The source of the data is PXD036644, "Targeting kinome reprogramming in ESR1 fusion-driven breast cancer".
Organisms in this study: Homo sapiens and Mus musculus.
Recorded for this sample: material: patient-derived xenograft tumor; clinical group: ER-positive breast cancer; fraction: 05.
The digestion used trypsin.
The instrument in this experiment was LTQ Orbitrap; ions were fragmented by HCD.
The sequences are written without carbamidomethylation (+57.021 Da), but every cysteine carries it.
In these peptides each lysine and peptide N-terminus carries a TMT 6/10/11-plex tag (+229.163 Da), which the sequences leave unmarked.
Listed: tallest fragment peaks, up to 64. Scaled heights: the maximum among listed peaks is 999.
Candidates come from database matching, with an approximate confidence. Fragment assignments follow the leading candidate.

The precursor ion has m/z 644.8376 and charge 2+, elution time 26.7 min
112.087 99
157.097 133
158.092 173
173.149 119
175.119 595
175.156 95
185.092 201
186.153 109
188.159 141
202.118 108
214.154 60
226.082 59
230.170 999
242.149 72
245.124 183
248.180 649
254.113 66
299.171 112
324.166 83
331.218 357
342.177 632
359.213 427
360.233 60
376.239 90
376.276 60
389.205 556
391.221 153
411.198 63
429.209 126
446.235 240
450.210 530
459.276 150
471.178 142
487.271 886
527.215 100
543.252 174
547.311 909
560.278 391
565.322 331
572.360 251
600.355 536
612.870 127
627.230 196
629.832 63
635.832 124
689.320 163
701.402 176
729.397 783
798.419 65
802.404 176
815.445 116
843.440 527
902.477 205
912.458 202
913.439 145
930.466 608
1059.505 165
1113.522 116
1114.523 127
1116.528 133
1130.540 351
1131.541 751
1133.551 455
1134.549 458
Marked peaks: {"175.12": "y1", "446.24": "y4", "560.28": "y5", "689.32": "y6", "802.40": "y7", "359.21": "b1", "487.27": "b2", "600.36": "b3", "729.40": "b4", "843.44": "b5", "930.47": "b6", "158.09": "y1-NH3", "245.12": "y2-NH3", "342.18": "y3-NH3", "429.21": "y4-NH3", "543.25": "y5-NH3", "912.46": "b6-H2O", "913.44": "b6-NH3", "331.22": "a1", "459.28": "a2", "572.36": "a3", "701.40": "a4", "815.45": "a5", "902.48": "a6", "635.83": "p-H2O++", "157.10": "int. SP-CO", "185.09": "int. SP", "214.15": "int. QL-CO", "242.15": "int. QL", "112.09": "imm(R-NH3)", "230.17": "intact tag"}
Best candidate: EQLENSPSR
Match probability: 99%
Next best: nothing close
Elemental formula: C50[13C]4H90N15[15N]O20
Calculated mass: 1287.6622 Da
Precursor error: -1.2 ppm
Share of listed intensity explained: 57%
Cleavages seen: 7 of 8
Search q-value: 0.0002
Precursor neutral mass: 1287.661 Da